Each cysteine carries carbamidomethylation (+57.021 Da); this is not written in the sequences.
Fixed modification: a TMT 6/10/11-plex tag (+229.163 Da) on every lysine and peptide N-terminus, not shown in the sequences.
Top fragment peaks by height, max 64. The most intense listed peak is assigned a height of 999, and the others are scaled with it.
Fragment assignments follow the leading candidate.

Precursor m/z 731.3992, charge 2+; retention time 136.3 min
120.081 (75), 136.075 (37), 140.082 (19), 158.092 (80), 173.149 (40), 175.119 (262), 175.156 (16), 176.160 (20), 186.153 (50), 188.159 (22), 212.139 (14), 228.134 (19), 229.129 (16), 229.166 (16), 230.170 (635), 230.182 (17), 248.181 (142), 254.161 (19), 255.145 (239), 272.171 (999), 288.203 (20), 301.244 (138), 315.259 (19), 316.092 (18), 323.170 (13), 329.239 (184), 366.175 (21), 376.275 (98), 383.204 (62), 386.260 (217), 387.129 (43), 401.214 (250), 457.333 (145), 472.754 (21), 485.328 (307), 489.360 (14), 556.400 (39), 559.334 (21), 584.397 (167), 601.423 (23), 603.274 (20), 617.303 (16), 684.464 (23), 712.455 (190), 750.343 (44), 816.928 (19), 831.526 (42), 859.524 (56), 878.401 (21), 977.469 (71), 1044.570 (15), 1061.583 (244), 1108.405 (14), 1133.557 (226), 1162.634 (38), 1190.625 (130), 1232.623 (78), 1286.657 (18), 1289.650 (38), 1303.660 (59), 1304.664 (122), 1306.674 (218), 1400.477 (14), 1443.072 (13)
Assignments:
y1 +R	175.119
y2 +P	272.171
y3 +E	401.214
y5 +SD	603.274
y6 +F	750.343
y7 +Q	878.401
y8 +V	977.469
y10 +GV	1133.557
b1 +V	329.239
b2 +G	386.260
b3 +V	485.328
b4 +V	584.397
b5 +Q	712.455
b6 +F	859.524
b8 +SD	1061.583
b9 +E	1190.625
y1-NH3	158.092
y2-H2O	254.161
y2-NH3	255.145
y3-H2O	383.204
a1	301.244
a3	457.333
a4	556.400
a5	684.464
a6	831.526
a9	1162.634
VQ internal	228.134
immonium F	120.081
tag ion	230.170
Proposed peptides:
#1 VGVVQFSDEPR, 99%
Mods: only the fixed ones; Theoretical neutral mass: 1460.7826 Da; Intensity explained: 79%; Protein match: Collagen alpha-3(VI) chain (COL6A3, P12111); Protein positions: 281-291; Observed mass: 1460.784 Da; Stretches of unproven order: S7-D8

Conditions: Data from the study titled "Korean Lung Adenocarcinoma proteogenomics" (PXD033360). The sample is from Homo sapiens. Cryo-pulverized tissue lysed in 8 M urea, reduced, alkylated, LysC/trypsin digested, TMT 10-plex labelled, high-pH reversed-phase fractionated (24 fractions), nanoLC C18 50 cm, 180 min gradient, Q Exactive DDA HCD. Conditions of this sample: material: lung tissue; clinical group: never-smoker lung adenocarcinoma without EGFR or ALK alteration; extract: tryptic peptides, high-pH reversed-phase fraction, global proteome; fraction: 17. Protease for the digest: trypsin. Setup: Q Exactive, HCD.